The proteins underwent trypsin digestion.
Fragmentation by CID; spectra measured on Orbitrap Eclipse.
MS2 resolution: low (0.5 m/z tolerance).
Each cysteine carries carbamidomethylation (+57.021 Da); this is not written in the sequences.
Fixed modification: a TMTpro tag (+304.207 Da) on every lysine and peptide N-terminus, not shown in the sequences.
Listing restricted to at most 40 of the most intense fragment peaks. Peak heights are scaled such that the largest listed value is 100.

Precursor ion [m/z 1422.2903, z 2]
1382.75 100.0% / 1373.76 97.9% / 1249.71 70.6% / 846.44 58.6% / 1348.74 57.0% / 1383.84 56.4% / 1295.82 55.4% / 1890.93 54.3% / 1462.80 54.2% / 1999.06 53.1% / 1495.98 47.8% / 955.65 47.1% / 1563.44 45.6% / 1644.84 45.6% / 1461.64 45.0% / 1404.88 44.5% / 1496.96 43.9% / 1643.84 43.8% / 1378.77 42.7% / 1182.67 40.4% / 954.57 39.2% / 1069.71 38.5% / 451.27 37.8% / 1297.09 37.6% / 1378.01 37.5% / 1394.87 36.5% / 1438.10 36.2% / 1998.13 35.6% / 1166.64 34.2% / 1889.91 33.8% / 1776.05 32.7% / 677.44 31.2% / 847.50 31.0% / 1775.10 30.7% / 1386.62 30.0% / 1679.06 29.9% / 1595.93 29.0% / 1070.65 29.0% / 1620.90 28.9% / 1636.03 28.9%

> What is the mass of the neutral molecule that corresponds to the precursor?
Taking the proton mass 1.00728 off the m/z and then multiplying by 2 gives 2842.566 Da.

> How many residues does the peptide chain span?
19 residues in total.

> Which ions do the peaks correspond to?
y1 451.27
y3 677.44
b5 846.44
b5+i 847.50
y5 954.57
y6 1069.71
y6+i 1070.65
y7 1182.67
b8 1249.71
y8 1295.82
b9 1348.74
y9 1382.75
y9+i 1383.84
b10 1461.64
y10 1495.98
y10+i 1496.96
b12-H2O 1643.84
b12-H2O+i 1644.84
b13 1775.10
b13+i 1776.05
b14 1889.91
y14 1998.13
y14+i 1999.06

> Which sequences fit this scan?
ELEAVCQDVLSLLDNYLIK
ID confidence: 99%

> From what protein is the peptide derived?
14-3-3 protein gamma (YWHAG, P61981), residues 92 to 110.

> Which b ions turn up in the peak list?
b5, b8, b9, b10, b13 and b14.

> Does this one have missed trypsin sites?
There are none.